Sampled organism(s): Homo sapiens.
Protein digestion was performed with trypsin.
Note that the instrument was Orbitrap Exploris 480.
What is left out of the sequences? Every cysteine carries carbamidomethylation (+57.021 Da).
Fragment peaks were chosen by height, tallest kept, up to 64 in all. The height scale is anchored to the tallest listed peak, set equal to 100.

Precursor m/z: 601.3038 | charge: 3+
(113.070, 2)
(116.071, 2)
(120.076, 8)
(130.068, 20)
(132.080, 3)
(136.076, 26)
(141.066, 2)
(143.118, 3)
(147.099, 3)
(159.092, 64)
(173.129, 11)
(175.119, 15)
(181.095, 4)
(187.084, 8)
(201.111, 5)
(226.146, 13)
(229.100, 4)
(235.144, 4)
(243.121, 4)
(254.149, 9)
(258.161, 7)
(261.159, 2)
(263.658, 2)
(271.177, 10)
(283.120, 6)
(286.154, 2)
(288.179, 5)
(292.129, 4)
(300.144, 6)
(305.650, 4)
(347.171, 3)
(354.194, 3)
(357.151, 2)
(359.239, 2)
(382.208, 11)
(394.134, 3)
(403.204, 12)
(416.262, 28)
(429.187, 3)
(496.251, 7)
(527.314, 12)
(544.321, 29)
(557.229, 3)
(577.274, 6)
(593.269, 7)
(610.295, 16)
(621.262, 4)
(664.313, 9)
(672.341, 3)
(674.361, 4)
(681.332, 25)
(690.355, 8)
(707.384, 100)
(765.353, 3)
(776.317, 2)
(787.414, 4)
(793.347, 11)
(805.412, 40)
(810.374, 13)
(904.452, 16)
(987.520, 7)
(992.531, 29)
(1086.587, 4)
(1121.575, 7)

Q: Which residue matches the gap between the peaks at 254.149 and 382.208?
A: The gap is 128.059, which matches glutamine (Q), residue mass 128.059.

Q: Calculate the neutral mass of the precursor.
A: 1800.890 Da [(m/z − 1.00728) × 3].

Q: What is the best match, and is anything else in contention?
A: (+26)-NLQNNAEWVYQGAIR (highly likely)

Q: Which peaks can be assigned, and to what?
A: 175.119 [y1] | 359.239 [y3] | 416.262 [y4] | 544.321 [y5] | 707.384 [y6] | 354.194 [y6++] | 992.531 [y8] | 1121.575 [y9] | 141.066 [b1] | 254.149 [b2] | 382.208 [b3] | 496.251 [b4] | 610.295 [b5] | 681.332 [b6] | 810.374 [b7] | 271.177 [y2-NH3] | 690.355 [y6-NH3] | 593.269 [b5-NH3] | 793.347 [b7-NH3] | 113.070 [a1] | 258.161 [int. WV-CO] | 286.154 [int. WV] | 292.129 [int. YQ] | 357.151 [int. QNN] | 577.274 [int. WVYQ] | 136.076 [imm(Y)] | 159.092 [imm(W)]

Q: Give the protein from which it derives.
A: Apolipoprotein B-100 (APOB, P04114), residues 4107 to 4121.

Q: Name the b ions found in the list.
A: b1, b2, b3, b4, b5, b6 and b7.

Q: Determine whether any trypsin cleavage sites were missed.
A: No.

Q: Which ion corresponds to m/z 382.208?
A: The identity of the m/z 382.208 peak is b3: the first 3 residues (NLQ), charge 1+.